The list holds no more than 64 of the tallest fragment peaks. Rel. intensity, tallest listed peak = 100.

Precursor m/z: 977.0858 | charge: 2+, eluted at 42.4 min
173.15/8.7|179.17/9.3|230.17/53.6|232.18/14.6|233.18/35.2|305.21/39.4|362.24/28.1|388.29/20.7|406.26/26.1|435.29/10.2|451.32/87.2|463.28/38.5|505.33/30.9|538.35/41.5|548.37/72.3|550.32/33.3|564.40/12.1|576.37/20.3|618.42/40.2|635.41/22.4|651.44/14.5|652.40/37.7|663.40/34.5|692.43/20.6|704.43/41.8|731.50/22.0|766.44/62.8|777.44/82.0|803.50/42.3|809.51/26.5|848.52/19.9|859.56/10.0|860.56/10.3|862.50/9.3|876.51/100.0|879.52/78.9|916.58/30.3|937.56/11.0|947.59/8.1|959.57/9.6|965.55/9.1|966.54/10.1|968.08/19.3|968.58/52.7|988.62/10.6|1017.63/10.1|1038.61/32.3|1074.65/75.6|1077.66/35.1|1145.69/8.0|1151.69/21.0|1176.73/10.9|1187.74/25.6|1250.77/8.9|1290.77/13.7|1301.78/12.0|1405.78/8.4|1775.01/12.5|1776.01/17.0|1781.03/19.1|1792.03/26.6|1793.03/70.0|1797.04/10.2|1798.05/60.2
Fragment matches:
876.51: b6
451.32: y1
777.44: b5
879.52: y5
1074.65: b8
766.44: y4
968.58: precursor-NH3^2+
538.35: y2
305.21: intact tag
463.28: b2
652.40: y3
1077.66: y7
663.40: b4
550.32: b3
362.24: b1
1187.74: b9
635.41: a4
848.52: a6
968.08: precursor-H2O^2+
1290.77: y9
1301.78: b10
1176.73: y8
435.29: a2
862.50: y5-NH3
Best match: [TMTpro]-GTSLNVVVLNNSK[TMTpro]
Confidence in the match: 99%
Molecular formula: C73[13C]14H151N19[15N]4O26 | Calculated monoisotopic mass: 1952.1552 Da | Intensity explained: 51% | Backbone bonds with an ion: 11 of 12 | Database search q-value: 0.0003 | Observed mass: 1952.157 Da

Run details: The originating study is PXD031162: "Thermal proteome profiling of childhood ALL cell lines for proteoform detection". The sample originates from Homo sapiens. The sample: material: cells; health: childhood B cell precursor acute lymphoblastic leukemia; extract: soluble protein after heat treatment; fraction: 57. Peptides were generated by digestion with trypsin. Spectra from Q Exactive HF, fragmentation method HCD.